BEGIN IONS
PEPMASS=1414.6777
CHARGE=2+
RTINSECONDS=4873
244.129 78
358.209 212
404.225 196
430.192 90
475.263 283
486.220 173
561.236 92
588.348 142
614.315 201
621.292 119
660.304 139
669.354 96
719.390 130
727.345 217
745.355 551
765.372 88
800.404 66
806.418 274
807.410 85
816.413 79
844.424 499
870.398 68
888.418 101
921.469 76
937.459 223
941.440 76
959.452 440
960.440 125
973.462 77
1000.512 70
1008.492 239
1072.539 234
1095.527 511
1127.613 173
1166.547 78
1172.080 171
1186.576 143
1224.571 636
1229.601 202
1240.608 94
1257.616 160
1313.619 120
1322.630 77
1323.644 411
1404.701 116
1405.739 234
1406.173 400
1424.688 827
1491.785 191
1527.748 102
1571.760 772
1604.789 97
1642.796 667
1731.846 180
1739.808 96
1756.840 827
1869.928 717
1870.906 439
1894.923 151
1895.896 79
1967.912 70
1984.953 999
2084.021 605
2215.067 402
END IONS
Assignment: TIEQYADIYGFTLFNMGYTELPNK
Confidence: 0.90
Precursor error: -0.2 ppm
Intensity explained: 9%
Bonds covered: 7 of 23
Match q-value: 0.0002
Neutral mass: 2827.341 Da
Stretches of unproven order: T1-I8, G10-F11, T12-L13, N15-M16, G17-L21, P22-K24
Fragment annotation:
y3: 358.209
y8: 921.469
y10: 1166.547
y11: 1313.619
y13: 1527.748
y15: 1731.846
y16: 1894.923
y2-NH3: 244.129
prec-NH3^2: 1406.173

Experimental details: Taxonomy: Maribacter sp. MAR_2009_72. Experimental condition: strain: MAR_2009_72 (DSM 29384); material: cells; medium: HaHa_100V with 0.3 g/L casamino acids; treatment: galactose; dose: 2 g/L; time: harvest at OD600 0.25. Proteolysis was carried out with trypsin. The mass spectrometer used was Q Exactive HF, with HCD as the fragmentation method.